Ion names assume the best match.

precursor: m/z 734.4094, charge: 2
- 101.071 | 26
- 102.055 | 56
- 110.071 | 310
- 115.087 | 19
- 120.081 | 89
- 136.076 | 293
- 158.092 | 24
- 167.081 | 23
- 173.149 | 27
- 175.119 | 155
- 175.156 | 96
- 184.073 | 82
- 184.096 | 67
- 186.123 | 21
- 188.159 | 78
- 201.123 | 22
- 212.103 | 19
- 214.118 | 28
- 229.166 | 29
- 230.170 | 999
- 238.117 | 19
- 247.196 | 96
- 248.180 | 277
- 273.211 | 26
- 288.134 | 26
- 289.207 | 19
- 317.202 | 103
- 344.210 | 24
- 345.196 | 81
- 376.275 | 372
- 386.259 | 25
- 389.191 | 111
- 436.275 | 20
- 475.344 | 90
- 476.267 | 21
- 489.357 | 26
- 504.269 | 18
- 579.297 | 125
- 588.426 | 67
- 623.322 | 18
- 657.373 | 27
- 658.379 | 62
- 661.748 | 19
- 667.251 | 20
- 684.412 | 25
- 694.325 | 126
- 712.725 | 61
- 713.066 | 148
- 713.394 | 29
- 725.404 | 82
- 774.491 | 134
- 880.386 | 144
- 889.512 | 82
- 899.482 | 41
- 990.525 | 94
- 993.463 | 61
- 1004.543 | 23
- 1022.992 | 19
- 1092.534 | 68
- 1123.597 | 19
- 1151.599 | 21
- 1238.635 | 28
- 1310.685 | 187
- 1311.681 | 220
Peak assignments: [(376.275, "y1"), (475.344, "y2"), (588.426, "y3"), (774.491, "y5"), (889.512, "y6"), (1004.543, "y7"), (1151.599, "y8"), (317.202, "b1"), (579.297, "b3"), (694.325, "b4"), (880.386, "b6"), (993.463, "b7"), (1092.534, "b8"), (289.207, "a1"), (436.275, "a2"), (725.404, "p-H2O 2+"), (102.055, "immonium E"), (120.081, "immonium F"), (230.170, "whole tag")]
Peptide call: (tmt)-SFDDGEIVK(tmt)
Match confidence: 99%
Modifications: a TMT 6/10/11-plex tag on the N-terminus and a TMT 6/10/11-plex tag on K9; Elemental formula: C60[13C]8H108N12[15N]2O21; Precursor mass error: +1.4 ppm; Intensity explained: 46%; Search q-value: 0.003; Protein: DnaJ protein, putative (PF3D7_1473200, Q8IKA6); Residues whose order the peaks leave open: G5-E6

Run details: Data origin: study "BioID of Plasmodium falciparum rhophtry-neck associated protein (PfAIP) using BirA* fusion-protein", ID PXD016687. The sample originates from Plasmodium falciparum. Sample details: material: schizont-infected erythrocytes; genotype: PfAIP-2xFKBP-GFP with mCherry-FRB-BirA* ligase; extract: streptavidin enrichment of biotinylated proteins; method: TMT labelling, nanoLC-MS/MS Q Exactive Plus, positive DDA; mixed samples: rapalog-treated and untreated. Protein digestion was performed with trypsin.